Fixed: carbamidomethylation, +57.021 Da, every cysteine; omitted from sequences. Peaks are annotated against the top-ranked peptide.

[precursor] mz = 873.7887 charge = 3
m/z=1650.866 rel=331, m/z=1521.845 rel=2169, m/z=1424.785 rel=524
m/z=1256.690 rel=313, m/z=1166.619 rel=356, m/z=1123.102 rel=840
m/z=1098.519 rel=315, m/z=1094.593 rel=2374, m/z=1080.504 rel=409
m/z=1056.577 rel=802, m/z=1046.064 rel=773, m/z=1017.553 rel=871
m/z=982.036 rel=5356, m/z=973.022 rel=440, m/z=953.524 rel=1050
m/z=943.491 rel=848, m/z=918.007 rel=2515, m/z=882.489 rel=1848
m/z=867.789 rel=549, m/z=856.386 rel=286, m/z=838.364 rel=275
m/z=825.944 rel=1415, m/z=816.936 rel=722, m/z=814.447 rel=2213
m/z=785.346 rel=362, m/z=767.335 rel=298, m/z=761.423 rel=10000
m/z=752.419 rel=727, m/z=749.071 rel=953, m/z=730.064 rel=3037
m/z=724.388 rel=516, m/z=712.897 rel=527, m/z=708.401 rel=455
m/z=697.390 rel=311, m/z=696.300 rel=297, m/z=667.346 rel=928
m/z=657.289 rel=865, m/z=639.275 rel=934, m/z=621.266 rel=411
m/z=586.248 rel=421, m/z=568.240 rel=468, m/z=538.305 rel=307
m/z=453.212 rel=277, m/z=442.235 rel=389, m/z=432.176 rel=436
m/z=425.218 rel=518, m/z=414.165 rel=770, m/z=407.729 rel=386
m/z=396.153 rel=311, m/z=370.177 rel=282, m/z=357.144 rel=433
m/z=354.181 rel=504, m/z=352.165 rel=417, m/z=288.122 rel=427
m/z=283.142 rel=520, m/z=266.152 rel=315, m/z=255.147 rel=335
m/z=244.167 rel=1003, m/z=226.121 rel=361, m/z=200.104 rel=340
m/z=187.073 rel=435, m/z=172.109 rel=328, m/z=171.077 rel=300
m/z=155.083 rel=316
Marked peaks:
ion	m/z
int(GP)	155.083
b2	187.073
int(AGA)	200.104
int(PGA)	226.121
y2	244.167
int(PPA)	266.152
int(GPGA)	283.142
b3	288.122
int(PGAGA)	354.181
b4-H2O	357.144
y7^2	407.729
b5-H2O	414.165
int(PGAGAA)	425.218
b5	432.176
b7-H2O	568.240
b7	586.248
b8-H2O	639.275
b8	657.289
b9-H2O	696.300
y13^2	712.897
y14-H2O^2	752.419
y14^2	761.423
b10-H2O	767.335
b10	785.346
y7	814.447
y15-H2O^2	816.936
y15^2	825.944
b11	856.386
parent-H2O^3	867.789
y16^2	882.489
y17^2	918.007
y8	943.491
y18^2	953.524
y19-H2O^2	973.022
y19^2	982.036
y20^2	1017.553
y21^2	1046.064
y9	1056.577
b13-H2O	1080.504
y22^2	1094.593
b13	1098.519
y23^2	1123.102
y24^2	1166.619
y11	1256.690
y13	1424.785
y14	1521.845
Interpretation: ADTSGPGAGAALEPPASLLEPSRETPK - 0.99
Mods: none
Cleavages seen: 18 of 26
Stretches of unproven order: A1-D2, P15-A16, S17-L18, P21-T25, P26-K27

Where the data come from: Sample origin: Homo sapiens. Protein cleavage by trypsin. The experiment used HCD for fragmentation.